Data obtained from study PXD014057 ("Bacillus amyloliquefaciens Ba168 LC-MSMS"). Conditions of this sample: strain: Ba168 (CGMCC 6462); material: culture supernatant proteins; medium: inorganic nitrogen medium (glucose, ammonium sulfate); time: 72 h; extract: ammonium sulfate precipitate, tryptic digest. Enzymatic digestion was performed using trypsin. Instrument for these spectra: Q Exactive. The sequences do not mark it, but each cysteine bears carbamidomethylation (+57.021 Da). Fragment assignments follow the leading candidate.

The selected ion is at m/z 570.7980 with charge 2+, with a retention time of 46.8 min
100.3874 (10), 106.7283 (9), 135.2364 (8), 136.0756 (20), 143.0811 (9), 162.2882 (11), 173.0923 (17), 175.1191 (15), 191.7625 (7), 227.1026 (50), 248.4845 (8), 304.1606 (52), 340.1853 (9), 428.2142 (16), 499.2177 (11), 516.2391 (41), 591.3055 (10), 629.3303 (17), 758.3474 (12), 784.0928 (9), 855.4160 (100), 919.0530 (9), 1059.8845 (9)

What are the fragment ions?
175.1191 = y1 +R; 304.1606 = y2 +E; 516.2391 = y4 +PD; 629.3303 = y5 +L; 855.4160 = y7 +PE; 428.2142 = y7 2+; 173.0923 = b2 +AT; 499.2177 = y4-NH3; 227.1026 = int. PE; 340.1853 = int. IPE

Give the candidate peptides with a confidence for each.
ATIPELPDER
P(correct): 99%

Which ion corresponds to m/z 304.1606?
The peak at m/z 304.1606 comes from y2, that is, the last 2 residues (ER), charge 1+.

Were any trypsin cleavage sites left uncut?
None were missed.